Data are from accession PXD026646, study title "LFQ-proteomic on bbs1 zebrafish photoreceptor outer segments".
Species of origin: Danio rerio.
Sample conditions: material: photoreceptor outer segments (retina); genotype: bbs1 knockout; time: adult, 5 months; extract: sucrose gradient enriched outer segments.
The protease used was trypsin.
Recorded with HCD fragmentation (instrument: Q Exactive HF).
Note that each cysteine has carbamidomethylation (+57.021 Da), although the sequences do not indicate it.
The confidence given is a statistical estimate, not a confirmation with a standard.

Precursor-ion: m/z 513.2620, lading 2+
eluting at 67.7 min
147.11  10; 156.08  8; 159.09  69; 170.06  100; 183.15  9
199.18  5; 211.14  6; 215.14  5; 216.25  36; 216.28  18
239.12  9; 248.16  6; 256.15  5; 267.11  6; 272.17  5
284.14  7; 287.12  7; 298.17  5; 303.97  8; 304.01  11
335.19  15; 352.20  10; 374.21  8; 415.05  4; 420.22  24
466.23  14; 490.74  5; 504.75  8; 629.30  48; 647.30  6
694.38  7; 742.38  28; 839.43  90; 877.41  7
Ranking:
1. WPLYMSTK	0.99
Molecular formula: C49H72N10O12S
Calculated monoisotopic mass: 1024.5052 Da
Precursor error: +4.1 ppm
Intensity explained: 57%
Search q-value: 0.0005
Protein match: Isocitrate dehydrogenase [NADP] (idh2, Q7ZUP6)
Neutral mass: 1024.509 Da
Order not shown by the fragments: none
Ion assignments:
147.11  10 [y1]; 156.08  8 [none]; 159.09  69 [imm W]; 170.06  100 [none]; 183.15  9 [int PL-28]
199.18  5 [none]; 211.14  6 [int PL]; 215.14  5 [none]; 216.25  36 [none]; 216.28  18 [none]
239.12  9 [none]; 248.16  6 [y2]; 256.15  5 [a2]; 267.11  6 [none]; 272.17  5 [none]
284.14  7 [b2]; 287.12  7 [none]; 298.17  5 [none]; 303.97  8 [none]; 304.01  11 [none]
335.19  15 [y3]; 352.20  10 [none]; 374.21  8 [int PLY]; 415.05  4 [none]; 420.22  24 [y7^2]
466.23  14 [y4]; 490.74  5 [none]; 504.75  8 [precursor-17^2]; 629.30  48 [y5]; 647.30  6 [none]
694.38  7 [none]; 742.38  28 [y6]; 839.43  90 [y7]; 877.41  7 [none]